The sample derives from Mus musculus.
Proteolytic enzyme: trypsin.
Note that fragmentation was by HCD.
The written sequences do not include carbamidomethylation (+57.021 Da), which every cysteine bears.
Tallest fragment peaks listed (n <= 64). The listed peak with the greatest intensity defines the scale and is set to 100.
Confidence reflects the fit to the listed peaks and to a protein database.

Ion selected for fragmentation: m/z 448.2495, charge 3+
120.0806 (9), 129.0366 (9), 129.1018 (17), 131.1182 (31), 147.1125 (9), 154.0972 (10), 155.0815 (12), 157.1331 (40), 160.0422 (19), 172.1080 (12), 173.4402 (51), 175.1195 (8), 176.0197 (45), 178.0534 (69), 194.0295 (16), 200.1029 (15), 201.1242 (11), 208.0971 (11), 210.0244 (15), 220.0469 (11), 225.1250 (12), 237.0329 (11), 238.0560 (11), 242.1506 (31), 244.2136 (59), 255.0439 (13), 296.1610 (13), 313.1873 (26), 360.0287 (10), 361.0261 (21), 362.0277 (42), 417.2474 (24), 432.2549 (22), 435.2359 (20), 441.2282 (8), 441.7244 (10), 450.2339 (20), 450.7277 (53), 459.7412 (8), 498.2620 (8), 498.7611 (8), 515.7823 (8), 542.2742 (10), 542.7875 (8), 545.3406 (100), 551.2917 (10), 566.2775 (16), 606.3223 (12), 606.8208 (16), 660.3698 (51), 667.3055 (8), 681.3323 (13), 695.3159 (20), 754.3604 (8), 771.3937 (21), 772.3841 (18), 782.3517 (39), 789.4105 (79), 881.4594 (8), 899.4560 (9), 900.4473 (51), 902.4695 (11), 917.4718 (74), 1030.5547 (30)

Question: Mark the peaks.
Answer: y4 (545.3406); y6 (789.4105); y7 (917.4718); y7-NH3^2 (450.7277); y7-NH3 (900.4473); y5 (660.3698); b2 (242.1506); y8 (1030.5547); b3 (313.1873); y3 (432.2549); y6-H2O (771.3937); y7-H2O^2 (450.2339); y6-NH3 (772.3841); y1-H2O (129.1018); y10-NH3^2 (606.8208); internal QA (200.1029); b3-NH3 (296.1610); internal QA-CO (172.1080); b2-NH3 (225.1250); y10-H2O^2 (606.3223); y9^2 (551.2917); y7-H2O (899.4560); y1 (147.1125); y8^2 (515.7823); y9-NH3^2 (542.7875)

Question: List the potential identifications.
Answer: IQALQEDLREK (confidence 99%)
Probable co-eluting peptide: LSEMPYR/2 at m/z 448.22, with y1 (175.1195); b2 (201.1242); y3 (435.2359); y4 (566.2775); y5 (695.3159); y6 (782.3517)